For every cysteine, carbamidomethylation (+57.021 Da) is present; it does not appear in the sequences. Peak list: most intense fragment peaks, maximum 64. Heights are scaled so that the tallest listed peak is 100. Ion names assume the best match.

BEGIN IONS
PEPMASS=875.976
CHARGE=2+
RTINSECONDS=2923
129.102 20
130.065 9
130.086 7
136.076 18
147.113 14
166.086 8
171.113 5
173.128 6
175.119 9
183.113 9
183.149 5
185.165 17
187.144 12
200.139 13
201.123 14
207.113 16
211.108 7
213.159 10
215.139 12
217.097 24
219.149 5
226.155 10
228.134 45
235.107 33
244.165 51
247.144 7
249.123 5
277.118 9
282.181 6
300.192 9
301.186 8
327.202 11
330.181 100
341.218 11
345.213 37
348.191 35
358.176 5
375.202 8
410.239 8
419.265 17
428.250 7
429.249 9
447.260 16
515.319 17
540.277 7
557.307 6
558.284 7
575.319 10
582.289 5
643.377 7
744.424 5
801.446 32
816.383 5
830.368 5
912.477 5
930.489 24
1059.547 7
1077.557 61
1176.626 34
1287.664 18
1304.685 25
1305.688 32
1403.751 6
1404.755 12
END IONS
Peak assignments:
* 147.113 = y1
* 244.165 = y2
* 345.213 = y3
* 515.319 = y5
* 643.377 = y6
* 744.424 = y7
* 801.446 = y8
* 930.489 = y9
* 1077.557 = y10
* 1176.626 = y11
* 1304.685 = y12
* 1403.751 = y13
* 235.107 = b2
* 348.191 = b3
* 447.260 = b4
* 575.319 = b5
* 129.102 = y1-H2O
* 130.086 = y1-NH3
* 226.155 = y2-H2O
* 327.202 = y3-H2O
* 912.477 = y9-H2O
* 1059.547 = y10-H2O
* 1287.664 = y12-NH3
* 217.097 = b2-H2O
* 330.181 = b3-H2O
* 429.249 = b4-H2O
* 557.307 = b5-H2O
* 207.113 = a2
* 419.265 = a4
* 171.113 = internal GL
* 173.128 = internal SL-CO
* 183.113 = internal SL-H2O
* 185.165 = internal LV-CO
* 187.144 = internal LT-CO
* 200.139 = internal VQ-CO
* 201.123 = internal SL
* 213.159 = internal LV
* 215.139 = internal LT
* 219.149 = internal VF-CO
* 228.134 = internal VQ
* 247.144 = internal VF
* 249.123 = internal FE-CO
* 277.118 = internal FE
* 282.181 = internal SLV-H2O
* 300.192 = internal SLV
* 341.218 = internal LVQ
* 375.202 = internal QVF
* 428.250 = internal SLVQ
* 1305.688 = y12+i
Best match: FSLVQVFEGTQGLTPK
Reliability: high
Could also be: none in contention
PTMs: none | Chemical formula: C81H127N19O24 | Monoisotopic mass: 1749.9301 Da | Backbone bonds with an ion: 13 of 15 | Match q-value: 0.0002 | Taxon: Coprothermobacter proteolyticus | Measured neutral mass: 1749.937 Da

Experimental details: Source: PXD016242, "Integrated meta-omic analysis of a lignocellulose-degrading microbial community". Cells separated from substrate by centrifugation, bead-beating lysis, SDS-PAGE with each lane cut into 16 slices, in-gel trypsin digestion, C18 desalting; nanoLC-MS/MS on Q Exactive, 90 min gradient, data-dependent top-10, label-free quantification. Recorded for this sample: organism: SEM1b microbial consortium (Ruminiclostridium thermocellum, Coprothermobacter proteolyticus, Methanothermobacter thermautotrophicus and others); material: cells from culture; medium: spruce cellulose medium; time: 13 h. Proteins were subjected to digestion with trypsin. The instrument in this experiment was Q Exactive; ions were fragmented by HCD.